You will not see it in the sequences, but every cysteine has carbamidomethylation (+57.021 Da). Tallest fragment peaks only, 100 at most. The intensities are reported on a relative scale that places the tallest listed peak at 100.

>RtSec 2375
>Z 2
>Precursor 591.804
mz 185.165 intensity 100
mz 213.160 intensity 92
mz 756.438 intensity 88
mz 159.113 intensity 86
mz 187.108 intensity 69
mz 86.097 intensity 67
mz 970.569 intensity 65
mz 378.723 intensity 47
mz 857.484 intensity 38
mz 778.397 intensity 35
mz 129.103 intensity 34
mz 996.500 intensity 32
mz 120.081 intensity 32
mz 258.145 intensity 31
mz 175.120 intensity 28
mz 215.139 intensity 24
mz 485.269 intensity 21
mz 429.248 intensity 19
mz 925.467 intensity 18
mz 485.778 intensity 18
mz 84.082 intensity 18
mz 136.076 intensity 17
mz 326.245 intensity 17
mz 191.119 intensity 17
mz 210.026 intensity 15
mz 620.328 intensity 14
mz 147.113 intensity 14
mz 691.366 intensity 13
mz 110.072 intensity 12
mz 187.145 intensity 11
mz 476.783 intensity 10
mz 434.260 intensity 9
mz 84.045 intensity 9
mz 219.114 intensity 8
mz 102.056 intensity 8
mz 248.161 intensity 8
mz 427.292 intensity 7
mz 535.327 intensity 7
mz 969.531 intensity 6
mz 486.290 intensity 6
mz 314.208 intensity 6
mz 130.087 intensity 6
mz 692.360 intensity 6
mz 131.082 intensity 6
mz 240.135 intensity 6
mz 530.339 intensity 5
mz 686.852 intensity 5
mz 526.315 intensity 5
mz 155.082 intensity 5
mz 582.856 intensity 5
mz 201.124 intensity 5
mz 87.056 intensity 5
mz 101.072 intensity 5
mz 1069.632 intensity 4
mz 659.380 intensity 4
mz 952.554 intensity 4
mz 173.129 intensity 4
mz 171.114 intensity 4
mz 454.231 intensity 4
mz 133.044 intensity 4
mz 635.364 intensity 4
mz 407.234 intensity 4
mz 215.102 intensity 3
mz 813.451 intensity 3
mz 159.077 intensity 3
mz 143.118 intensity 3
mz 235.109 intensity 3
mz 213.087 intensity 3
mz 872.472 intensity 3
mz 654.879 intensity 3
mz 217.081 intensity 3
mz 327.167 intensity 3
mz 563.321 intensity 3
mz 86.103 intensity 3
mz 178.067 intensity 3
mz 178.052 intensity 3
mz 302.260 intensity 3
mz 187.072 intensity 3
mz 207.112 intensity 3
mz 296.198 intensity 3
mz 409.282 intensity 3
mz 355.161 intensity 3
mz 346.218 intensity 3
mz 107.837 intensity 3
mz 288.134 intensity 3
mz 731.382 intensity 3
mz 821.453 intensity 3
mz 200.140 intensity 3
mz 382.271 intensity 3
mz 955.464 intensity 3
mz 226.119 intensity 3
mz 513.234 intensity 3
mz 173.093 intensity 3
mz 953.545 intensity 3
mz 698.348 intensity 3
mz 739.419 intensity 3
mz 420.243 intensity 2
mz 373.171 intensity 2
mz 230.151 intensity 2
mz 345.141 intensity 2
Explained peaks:
147.113 y1 +K
248.161 y2 +T
434.260 y4 +SV
620.328 y6 +GE
691.366 y7 +A
778.397 y8 +S
925.467 y9 +F
996.500 y10 +A
187.108 b2 +SV
258.145 b3 +A
129.103 y1-H2O
130.087 y1-NH3
454.231 y9-H2O++
240.135 b3-H2O
159.113 a2
230.151 a3
345.141 int SAGE
373.171 int GESV
84.045 Imm-E-H2O
84.082 Imm-K-NH3
102.056 Imm-E
120.081 Imm-F
Match: SVAFSAGESVTK, secure, 99%
Calculated mass: 1181.5928 Da | Source protein: DUF2423 domain-containing protein (Esi_0413_0004, D7G0M3) | Species: Ectocarpus siliculosus | Order not shown by the fragments: S1-V2, G7-E8, S9-V10

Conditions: Species sampled: Ectocarpus siliculosus. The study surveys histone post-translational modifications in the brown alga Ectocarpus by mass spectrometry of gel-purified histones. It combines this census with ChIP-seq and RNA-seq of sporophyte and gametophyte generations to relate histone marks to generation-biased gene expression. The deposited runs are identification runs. Proteins were proteolysed with trypsin. Spectra were recorded on Q Exactive HF-X using HCD fragmentation.